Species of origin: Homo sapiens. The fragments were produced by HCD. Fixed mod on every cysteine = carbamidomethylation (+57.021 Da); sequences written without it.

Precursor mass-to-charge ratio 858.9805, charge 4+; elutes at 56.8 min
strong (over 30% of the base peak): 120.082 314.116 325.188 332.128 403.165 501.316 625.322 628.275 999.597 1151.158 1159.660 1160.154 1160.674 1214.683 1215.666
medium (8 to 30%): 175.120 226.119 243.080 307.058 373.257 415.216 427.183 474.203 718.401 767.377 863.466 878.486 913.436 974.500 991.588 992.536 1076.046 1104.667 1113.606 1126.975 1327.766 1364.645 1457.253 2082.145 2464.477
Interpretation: [+42.0106]-MSAAATAATLALPAGVTPVQQILTNSGQLLQVVR (prob. 90%)
PTMs: acetylation on the N-terminus
Molecular formula: C150H258N42O47S
Calculated monoisotopic mass: 3431.8810 Da
Precursor mass error: +3.5 ppm
Bond coverage: 10 of 33
Protein's organism: Homo sapiens
Measured neutral mass: 3431.893 Da
Residues whose order the peaks leave open: M1-A3, T6-L12, P13-I22, T24-N25, S26-L30
Assignments: {"y1": 175.120, "int PAG": 226.119, "b2-H2O": 243.080, "b3-H2O": 314.116, "int PVQ": 325.188, "b3": 332.128, "y3": 373.257, "b4": 403.165, "b5": 474.203, "y4": 501.316, "b7-H2O": 628.275, "y9": 999.597, "y22-NH3 2+": 1151.158, "y22 2+": 1159.660, "y22 2+ isotope": 1160.154, "y11": 1214.683, "y12": 1327.766}